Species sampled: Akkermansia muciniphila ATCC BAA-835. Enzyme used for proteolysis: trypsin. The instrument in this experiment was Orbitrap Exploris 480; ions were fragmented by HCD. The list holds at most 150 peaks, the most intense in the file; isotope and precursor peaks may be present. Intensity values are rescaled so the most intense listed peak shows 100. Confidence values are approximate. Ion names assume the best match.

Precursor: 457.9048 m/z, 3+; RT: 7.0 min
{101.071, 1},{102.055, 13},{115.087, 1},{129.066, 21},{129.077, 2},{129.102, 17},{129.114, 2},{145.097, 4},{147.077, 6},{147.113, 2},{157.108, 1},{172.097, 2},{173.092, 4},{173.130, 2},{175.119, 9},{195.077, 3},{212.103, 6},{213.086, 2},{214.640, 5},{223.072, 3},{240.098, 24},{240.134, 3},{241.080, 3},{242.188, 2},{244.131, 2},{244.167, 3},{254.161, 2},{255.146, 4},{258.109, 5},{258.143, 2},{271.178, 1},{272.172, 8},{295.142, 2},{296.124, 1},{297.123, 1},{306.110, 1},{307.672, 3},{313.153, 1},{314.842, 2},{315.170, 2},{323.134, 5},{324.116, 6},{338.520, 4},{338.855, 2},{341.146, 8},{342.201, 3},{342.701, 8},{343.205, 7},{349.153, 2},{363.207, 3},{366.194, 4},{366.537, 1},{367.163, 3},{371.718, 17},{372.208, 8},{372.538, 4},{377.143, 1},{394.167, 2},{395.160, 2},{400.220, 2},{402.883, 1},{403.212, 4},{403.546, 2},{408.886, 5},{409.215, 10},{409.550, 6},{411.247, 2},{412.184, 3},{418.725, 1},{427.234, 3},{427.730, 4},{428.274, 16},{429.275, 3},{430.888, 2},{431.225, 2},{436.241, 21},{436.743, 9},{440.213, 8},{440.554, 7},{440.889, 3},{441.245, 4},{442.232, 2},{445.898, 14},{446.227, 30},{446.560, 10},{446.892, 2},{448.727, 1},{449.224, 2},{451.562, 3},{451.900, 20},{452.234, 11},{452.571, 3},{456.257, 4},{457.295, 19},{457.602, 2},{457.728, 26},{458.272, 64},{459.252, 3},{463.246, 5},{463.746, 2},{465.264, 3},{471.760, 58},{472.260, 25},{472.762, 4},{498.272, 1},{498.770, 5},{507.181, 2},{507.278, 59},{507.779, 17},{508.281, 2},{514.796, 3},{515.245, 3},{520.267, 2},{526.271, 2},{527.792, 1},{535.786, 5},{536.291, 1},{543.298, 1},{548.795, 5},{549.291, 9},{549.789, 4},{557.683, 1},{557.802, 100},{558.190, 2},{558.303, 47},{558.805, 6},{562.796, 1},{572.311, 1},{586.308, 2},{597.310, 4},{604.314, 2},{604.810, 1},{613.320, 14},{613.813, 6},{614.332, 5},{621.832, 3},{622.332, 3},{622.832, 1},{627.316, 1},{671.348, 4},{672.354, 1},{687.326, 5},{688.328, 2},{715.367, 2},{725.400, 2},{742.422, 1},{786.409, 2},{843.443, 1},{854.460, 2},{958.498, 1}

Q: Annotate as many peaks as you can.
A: {"175.12": "y1", "272.17": "y2", "428.27": "y3", "214.64": "y3²⁺", "543.30": "y4", "614.33": "y5", "307.67": "y5²⁺", "371.72": "y6²⁺", "436.24": "y7²⁺", "471.76": "y8²⁺", "507.28": "y9²⁺", "338.52": "y9³⁺", "557.80": "y10²⁺", "621.83": "y11²⁺", "258.11": "b2", "157.11": "y1-H2O", "254.16": "y2-H2O", "255.15": "y2-NH3", "411.25": "y3-NH3", "526.27": "y4-NH3", "597.31": "y5-NH3", "725.40": "y6-NH3", "363.21": "y6-NH3²⁺", "427.23": "y7-H2O²⁺", "427.73": "y7-NH3²⁺", "463.25": "y8-NH3²⁺", "498.27": "y9-H2O²⁺", "548.80": "y10-H2O²⁺", "549.29": "y10-NH3²⁺", "613.32": "y11-NH3²⁺", "240.10": "b2-H2O", "241.08": "b2-NH3", "341.15": "b3-H2O", "412.18": "b4-H2O", "102.06": "a1", "451.90": "p-H2O³⁺", "145.10": "int. TA-CO", "173.09": "int. TA", "240.13": "int. EK-H2O", "244.13": "int. TAA", "258.14": "int. EK", "400.22": "int. AAEK", "101.07": "imm(Q)", "129.11": "imm(R)", "338.86": "y9³⁺ 13C", "429.28": "y3 13C", "436.74": "y7²⁺ 13C", "452.23": "p-H2O³⁺ 13C", "452.57": "p-H2O³⁺ 13C2", "463.75": "y8-NH3²⁺ 13C", "472.26": "y8²⁺ 13C", "472.76": "y8²⁺ 13C2", "507.78": "y9²⁺ 13C", "508.28": "y9²⁺ 13C2", "549.79": "y10-NH3²⁺ 13C", "558.30": "y10²⁺ 13C", "558.81": "y10²⁺ 13C2", "622.33": "y11²⁺ 13C", "622.83": "y11²⁺ 13C2"}

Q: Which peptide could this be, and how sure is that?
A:
* EQTAAEKADRPR (0.99)